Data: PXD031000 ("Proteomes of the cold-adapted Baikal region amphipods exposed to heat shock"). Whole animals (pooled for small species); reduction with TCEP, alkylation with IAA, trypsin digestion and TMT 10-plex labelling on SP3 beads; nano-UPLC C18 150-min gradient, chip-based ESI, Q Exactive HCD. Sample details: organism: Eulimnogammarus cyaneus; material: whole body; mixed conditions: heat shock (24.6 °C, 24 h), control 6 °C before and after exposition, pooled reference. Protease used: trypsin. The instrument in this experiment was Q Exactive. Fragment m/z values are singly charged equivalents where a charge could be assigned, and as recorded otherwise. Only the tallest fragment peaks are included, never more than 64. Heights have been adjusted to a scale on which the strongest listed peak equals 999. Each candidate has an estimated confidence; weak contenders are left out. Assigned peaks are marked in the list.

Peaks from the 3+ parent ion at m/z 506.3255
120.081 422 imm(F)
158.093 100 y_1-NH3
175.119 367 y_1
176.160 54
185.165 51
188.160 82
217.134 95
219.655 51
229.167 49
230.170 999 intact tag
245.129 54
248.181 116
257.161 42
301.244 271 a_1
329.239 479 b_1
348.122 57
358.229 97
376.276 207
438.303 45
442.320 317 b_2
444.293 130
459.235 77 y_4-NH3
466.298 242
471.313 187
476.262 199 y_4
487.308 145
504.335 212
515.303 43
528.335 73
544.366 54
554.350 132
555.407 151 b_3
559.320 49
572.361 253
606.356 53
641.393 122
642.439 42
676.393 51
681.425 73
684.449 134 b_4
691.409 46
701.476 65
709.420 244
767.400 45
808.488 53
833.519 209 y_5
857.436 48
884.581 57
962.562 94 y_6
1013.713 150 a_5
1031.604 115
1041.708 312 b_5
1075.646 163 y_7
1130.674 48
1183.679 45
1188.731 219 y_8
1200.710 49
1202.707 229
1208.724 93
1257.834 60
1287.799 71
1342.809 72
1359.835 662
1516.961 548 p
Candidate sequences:
1. (+229.16)-VIIEK(+229.16)PFGR (prob. 0.99)
Modifications: a TMT 6/10/11-plex tag on the N-terminus and a TMT 6/10/11-plex tag on K5; Calculated monoisotopic mass: 1515.9543 Da; Measured neutral mass: 1515.955 Da; Stretches of unproven order: P6-G8